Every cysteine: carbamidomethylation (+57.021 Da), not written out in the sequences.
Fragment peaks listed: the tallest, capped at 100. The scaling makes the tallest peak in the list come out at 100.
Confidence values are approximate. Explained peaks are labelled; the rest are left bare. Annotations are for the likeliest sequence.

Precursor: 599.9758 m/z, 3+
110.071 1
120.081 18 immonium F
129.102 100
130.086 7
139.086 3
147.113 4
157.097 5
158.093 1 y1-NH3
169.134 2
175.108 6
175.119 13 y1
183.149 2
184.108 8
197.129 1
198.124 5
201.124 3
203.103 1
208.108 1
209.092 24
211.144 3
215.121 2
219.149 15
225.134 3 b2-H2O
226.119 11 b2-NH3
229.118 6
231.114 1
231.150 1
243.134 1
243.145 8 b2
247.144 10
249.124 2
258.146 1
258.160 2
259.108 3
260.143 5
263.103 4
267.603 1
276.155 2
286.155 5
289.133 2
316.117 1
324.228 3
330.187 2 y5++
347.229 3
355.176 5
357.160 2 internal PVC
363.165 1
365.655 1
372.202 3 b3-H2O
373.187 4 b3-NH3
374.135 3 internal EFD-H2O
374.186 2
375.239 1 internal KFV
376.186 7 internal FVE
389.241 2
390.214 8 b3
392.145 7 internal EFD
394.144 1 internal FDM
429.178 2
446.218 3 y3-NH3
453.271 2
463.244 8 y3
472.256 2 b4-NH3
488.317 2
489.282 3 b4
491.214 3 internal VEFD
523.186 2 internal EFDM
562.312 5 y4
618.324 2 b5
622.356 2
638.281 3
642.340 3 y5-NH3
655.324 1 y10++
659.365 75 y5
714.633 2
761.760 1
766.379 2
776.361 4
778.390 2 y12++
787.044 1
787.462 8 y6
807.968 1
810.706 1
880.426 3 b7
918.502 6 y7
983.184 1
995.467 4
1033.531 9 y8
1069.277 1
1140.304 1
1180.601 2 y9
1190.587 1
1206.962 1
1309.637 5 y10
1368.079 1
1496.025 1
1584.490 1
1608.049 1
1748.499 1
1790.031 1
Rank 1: NKFVEFDMKPVCKR - confident, 99%
Calculated monoisotopic mass: 1796.9066 Da
Matched intensity: 44%
Protein: LIM and senescent cell antigen-like-containing domain protein 2 (LIMS2, Q7Z4I7)
Location: 294-307
Species: Homo sapiens
Observed mass: 1796.906 Da
Order not fixed by the main ion series: N1-K2, C12-K13

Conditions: Origin (species): Homo sapiens. The sample: clinical group: histologically normal; time: adult; material: rectum; extract: basic reversed-phase peptide fractionation; method: basic reversed-phase fractionation, LTQ Orbitrap Elite; fraction: 14. The proteins were cleaved with trypsin. Fragment ions were generated by HCD.